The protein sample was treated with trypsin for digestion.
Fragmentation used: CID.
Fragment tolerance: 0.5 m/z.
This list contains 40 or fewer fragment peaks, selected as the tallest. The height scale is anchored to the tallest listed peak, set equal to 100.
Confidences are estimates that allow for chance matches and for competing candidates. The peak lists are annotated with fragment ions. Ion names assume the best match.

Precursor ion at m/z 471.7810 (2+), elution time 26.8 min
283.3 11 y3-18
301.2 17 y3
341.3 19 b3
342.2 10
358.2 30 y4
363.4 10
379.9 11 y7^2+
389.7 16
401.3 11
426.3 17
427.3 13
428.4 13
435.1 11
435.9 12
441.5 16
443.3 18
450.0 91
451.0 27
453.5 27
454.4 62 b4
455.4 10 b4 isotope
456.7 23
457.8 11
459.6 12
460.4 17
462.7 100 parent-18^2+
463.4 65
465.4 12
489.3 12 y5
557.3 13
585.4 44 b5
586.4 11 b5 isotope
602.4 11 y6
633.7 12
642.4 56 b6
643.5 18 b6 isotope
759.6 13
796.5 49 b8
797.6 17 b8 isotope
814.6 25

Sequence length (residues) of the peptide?
9 residues.

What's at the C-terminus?
Lysine, i.e. K.

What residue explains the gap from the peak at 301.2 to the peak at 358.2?
The difference is 57.0, which corresponds to glycine (G), residue mass 57.0.

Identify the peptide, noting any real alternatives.
ALRIMGPGK
Probability: 99%

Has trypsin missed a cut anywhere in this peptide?
Yes: after R3 (1 in all).

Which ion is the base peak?
The peak at m/z 462.7 is the ion parent-18^2+, which here means the whole peptide after loss of water.

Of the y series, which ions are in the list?
y3, y4, y5, y6 and y7.